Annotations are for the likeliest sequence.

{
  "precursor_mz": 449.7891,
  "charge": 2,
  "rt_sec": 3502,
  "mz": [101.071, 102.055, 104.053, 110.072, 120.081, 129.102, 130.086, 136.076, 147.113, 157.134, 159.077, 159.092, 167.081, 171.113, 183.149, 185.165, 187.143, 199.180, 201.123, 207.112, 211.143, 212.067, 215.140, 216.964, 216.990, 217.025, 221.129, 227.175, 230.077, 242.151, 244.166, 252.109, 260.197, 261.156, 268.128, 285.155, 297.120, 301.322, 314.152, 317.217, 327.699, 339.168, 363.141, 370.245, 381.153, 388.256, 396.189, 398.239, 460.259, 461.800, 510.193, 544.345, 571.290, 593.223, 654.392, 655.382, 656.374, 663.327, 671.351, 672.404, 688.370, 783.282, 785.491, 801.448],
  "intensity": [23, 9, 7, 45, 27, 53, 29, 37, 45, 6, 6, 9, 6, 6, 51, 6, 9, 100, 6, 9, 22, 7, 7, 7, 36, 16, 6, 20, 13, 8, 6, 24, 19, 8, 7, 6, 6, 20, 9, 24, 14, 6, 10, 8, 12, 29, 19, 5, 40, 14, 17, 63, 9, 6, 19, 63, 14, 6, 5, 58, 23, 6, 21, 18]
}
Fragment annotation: 147.113: y1; 260.197: y2; 317.217: y3; 388.256: y4; 244.166: y5^2+; 544.345: y6; 672.404: y7; 785.491: y8; 227.175: b2; 129.102: y1-H2O; 130.086: y1-NH3; 370.245: y4-H2O; 655.382: y7-NH3; 199.180: a2; 242.151: internal AGL; 285.155: internal QGV; 398.239: internal LQGV; 101.071: imm(Q)
First choice: LLQGVAGLK
Conf.: near certain, 99%
Calculated monoisotopic mass: 897.5648 Da | Error: -1.2 ppm | Explained intensity: 47% | Protein match: Consortin (Cnst, Q8CBC4) | Neutral mass: 897.564 Da | Order not fixed by the main ion series: none

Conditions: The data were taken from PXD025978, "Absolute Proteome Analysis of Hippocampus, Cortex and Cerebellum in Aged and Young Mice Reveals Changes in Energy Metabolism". The sample comes from Mus musculus. The sample: strain: C57BL/10J; extract: SDS lysate, MED FASP LysC and trypsin digest. The sample was digested using trypsin. How were the spectra acquired? On Q Exactive HF, using HCD.